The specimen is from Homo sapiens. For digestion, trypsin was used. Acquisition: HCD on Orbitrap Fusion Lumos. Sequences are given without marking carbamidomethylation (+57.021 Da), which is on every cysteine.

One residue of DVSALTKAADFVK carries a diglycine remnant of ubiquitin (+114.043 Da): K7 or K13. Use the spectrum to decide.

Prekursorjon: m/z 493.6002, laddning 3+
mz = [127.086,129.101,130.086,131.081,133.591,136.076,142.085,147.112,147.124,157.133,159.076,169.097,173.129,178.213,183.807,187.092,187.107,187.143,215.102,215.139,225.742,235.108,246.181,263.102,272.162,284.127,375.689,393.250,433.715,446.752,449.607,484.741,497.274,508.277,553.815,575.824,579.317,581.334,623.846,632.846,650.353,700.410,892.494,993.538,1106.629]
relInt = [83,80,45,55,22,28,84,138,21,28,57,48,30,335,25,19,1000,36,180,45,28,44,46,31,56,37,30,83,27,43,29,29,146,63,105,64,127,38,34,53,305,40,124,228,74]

K7 is the modified position, so the peptide reads DVSALTK(+114.04)AADFVK. Take y1 at 147.112, y5 at 579.317 and y6 at 650.353: this evidence fits K7 and not K13.

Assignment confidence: secure, 99%
Identified fragments: 147.112 y1; 246.181 y2; 393.250 y3; 508.277 y4; 579.317 y5; 650.353 y6; 892.494 y7; 446.752 y7^2+; 993.538 y8; 497.274 y8^2+; 1106.629 y9; 553.815 y9^2+; 632.846 y11^2+; 215.102 b2; 129.101 y1-H2O; 130.086 y1-NH3; 623.846 y11-H2O^2+; 284.127 b3-H2O; 187.107 a2; 131.081 int. SA-CO; 159.076 int. SA; 187.143 int. LT-CO; 215.139 int. LT; 235.108 int. DF-CO; 263.102 int. DF; 272.162 int. SAL